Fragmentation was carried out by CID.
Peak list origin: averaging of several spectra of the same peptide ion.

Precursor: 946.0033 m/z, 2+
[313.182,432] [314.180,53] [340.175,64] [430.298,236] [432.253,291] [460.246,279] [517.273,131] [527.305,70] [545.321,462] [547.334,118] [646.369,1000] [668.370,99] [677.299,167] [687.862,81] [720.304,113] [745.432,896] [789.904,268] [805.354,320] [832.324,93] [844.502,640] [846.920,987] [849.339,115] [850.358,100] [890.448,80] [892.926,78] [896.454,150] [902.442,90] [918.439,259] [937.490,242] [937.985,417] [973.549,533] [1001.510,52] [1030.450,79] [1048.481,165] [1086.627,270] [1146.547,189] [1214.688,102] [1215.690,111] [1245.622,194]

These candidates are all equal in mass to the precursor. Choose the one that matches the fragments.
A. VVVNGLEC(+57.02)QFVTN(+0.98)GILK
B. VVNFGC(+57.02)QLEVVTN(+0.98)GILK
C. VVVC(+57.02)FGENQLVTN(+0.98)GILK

VVNFGC(+57.02)QLEVVTN(+0.98)GILK, labeled B. Matched b and y ion counts: 8 for A, 20 for B and 8 for C.

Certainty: high, 99%
Annotation: 430.298: y4+ | 545.321: y5+ | 646.369: y6+ | 745.432: y7+ | 844.502: y8+ | 973.549: y9+ | 1086.627: y10+ | 1214.688: y11+ | 687.862: y12++ | 789.904: y14++ | 846.920: y15++ | 896.454: y16++ | 313.182: b3+ | 460.246: b4+ | 517.273: b5+ | 677.299: b6+ | 805.354: b7+ | 918.439: b8+ | 1146.547: b10+ | 1245.622: b11+ | 1030.450: b9-NH3+ | 432.253: a4+ | 890.448: a8+ | 937.490: precursor-NH3++ | 314.180: b3+ 13C | 937.985: precursor-NH3++ 13C | 1215.690: y11+ 13C